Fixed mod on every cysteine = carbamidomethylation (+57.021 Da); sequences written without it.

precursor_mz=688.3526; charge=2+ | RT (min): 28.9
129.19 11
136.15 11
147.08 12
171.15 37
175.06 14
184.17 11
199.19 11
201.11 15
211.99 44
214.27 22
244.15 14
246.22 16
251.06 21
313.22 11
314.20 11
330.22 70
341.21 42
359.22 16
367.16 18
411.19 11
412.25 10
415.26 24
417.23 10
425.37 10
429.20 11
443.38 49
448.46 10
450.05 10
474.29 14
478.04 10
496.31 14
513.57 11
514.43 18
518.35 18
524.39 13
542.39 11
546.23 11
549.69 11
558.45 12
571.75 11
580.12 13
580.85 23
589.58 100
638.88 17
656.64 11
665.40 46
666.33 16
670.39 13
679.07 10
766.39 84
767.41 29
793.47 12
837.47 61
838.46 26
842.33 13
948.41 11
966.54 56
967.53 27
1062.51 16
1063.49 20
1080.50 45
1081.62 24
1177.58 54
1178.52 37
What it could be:
* VVPNEATFTNGAR (0.99)
Mods: none
Calculated monoisotopic mass: 1374.6892 Da
Precursor mass error: +1.1 ppm
Bonds covered: 11 of 12
From protein: Proteinaceous RNase P 1, chloroplastic/mitochondrial (PRORP1, Q66GI4)
Species: Arabidopsis thaliana
Measured neutral mass: 1374.691 Da
Stretches of unproven order: N10-G11
Annotated peaks: a2 (171.15) | y1 (175.06) | b2 (199.19) | y2 (246.22) | y4 (417.23) | y5 (518.35) | y11 2+ (589.58) | y12 2+ (638.88) | y6 (665.40) | y6 13C (666.33) | y7 (766.39) | y7 13C (767.41) | y8 (837.47) | y8 13C (838.46) | y9 (966.54) | y9 13C (967.53) | y10-H2O (1062.51) | y10-NH3 (1063.49) | y10 (1080.50) | y10 13C (1081.62) | y11 (1177.58) | y11 13C (1178.52)

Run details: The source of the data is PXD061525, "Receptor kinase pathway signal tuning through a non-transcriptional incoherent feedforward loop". The sample derives from Arabidopsis thaliana. Sample conditions: treatment: CLE45 peptide; material: seedlings; dose: 20 nM; time: 2 h treatment; extract: anti-GFP immunoprecipitate, MAKR5 gel band 60-100 kDa. Peptides were produced with trypsin as the protease. Tandem mass spectra were obtained on Orbitrap Fusion. Fragments were measured at unit resolution, so match them within 0.5 m/z.